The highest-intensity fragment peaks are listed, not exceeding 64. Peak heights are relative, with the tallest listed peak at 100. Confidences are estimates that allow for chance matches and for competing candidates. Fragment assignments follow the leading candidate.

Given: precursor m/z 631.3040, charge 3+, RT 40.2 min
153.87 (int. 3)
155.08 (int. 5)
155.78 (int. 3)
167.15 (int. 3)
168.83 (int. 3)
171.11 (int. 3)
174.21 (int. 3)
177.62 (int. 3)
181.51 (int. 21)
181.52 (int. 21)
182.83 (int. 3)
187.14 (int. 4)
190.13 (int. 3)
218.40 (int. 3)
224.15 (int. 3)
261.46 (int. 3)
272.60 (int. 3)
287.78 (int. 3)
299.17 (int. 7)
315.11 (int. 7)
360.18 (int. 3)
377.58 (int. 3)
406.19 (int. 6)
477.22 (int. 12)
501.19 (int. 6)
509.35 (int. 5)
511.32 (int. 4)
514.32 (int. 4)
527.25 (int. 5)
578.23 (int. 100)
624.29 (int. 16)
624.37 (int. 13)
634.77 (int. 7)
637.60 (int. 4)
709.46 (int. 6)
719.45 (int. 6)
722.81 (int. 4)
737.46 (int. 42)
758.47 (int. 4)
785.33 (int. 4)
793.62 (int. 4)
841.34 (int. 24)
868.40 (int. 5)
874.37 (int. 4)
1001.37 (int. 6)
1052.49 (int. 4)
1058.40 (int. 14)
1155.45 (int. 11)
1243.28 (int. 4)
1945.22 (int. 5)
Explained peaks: [(406.19, "y(3)"), (477.22, "y(4)"), (624.29, "y(5)"), (841.34, "y(7)"), (1001.37, "y(8)"), (501.19, "y(8) 2+"), (1058.40, "y(9)"), (1155.45, "y(10)"), (578.23, "y(10) 2+"), (634.77, "y(11) 2+"), (624.37, "b(6)"), (737.46, "b(7)"), (719.45, "b(7)-H2O"), (709.46, "a(7)"), (155.08, "internal GP"), (315.11, "internal PGC[Carbamidomethyl]")]
First choice: LDKGPLLPGC[Carbamidomethyl]GC[Carbamidomethyl]FAC[Carbamidomethyl]AR 99%
Modifications: carbamidomethylation on C10, carbamidomethylation on C12 and carbamidomethylation on C15 | Chemical formula: C80H130N24O23S3 | Calculated mass: 1890.8903 Da | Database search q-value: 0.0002 | Organism: Chlamydomonas reinhardtii

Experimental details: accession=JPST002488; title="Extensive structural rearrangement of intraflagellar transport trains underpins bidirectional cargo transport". In terms of species, the sample is from Chlamydomonas reinhardtii. The sample: strain: CC-4422 (dhc1b-3, mt+); genotype: dhc1b-3 temperature-sensitive dynein-2 heavy chain mutant; material: cilia; treatment: 34 °C for 10 hours, in situ DSSO cross-linking; medium: Tris-acetate-phosphate (TAP); extract: DSSO cross-linked peptides, size exclusion chromatography fraction; fraction: SEC C4. Protease for the digest: trypsin. The experiment used Orbitrap Eclipse as its mass spectrometer.